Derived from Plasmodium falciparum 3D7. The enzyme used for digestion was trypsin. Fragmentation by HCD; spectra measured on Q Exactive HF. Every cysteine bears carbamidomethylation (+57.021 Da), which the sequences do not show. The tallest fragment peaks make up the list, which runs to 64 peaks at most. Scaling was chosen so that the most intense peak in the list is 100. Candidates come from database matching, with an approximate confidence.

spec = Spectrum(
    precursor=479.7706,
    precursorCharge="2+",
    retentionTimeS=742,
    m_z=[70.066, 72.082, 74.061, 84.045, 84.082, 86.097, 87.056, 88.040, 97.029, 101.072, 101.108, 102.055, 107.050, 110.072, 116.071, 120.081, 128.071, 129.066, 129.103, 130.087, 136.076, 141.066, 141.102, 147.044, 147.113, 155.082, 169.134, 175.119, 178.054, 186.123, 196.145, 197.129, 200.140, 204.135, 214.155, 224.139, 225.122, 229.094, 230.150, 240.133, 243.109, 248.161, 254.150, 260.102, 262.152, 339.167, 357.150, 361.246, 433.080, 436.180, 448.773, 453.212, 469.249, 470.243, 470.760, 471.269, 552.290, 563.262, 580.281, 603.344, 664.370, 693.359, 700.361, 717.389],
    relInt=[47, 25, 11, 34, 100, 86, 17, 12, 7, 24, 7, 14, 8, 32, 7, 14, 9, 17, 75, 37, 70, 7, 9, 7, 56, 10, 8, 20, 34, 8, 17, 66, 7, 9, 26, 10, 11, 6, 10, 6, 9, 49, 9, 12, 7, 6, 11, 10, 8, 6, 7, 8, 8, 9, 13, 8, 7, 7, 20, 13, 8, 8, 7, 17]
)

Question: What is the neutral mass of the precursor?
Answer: The calculation (m/z − 1.00728) × 2 returns 957.527 Da.

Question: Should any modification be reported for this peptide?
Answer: Negative.

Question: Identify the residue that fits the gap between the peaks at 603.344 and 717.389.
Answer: The match is asparagine (N): gap 114.045, residue mass 114.043.

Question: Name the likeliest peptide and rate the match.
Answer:
1) QLNNQITK, 99%

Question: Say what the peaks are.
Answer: imm(T) = 74.061, imm(Q-NH3) = 84.045, imm(K-NH3) = 84.082, imm(L/I) = 86.097, imm(N) = 87.056, a1 = 101.072, imm(K) = 101.108, y1-H2O = 129.103, y1-NH3 = 130.087, y1 = 147.113, a2 = 214.155, b2-H2O = 224.139, b2-NH3 = 225.122, y2-H2O = 230.150, y2 = 248.161, b3-NH3 = 339.167, internal-NNQ = 357.150, y3 = 361.246, b4-NH3 = 453.212, b4 = 470.243, prec-H2O++ = 470.760, b5-H2O = 580.281, y5 = 603.344, b6-H2O = 693.359, y6-NH3 = 700.361, y6 = 717.389

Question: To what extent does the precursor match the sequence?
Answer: Theoretical m/z 479.7694; mass error +2.4 ppm.

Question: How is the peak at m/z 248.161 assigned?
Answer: The peak at m/z 248.161 is the ion y2, which here means the last 2 residues (TK), charge 1+.

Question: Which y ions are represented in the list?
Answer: y1, y2, y3, y5 and y6.

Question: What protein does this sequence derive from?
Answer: Eukaryotic translation initiation factor 3 subunit M (PF3D7_0418200, Q8I1Q5), residues 405 to 412.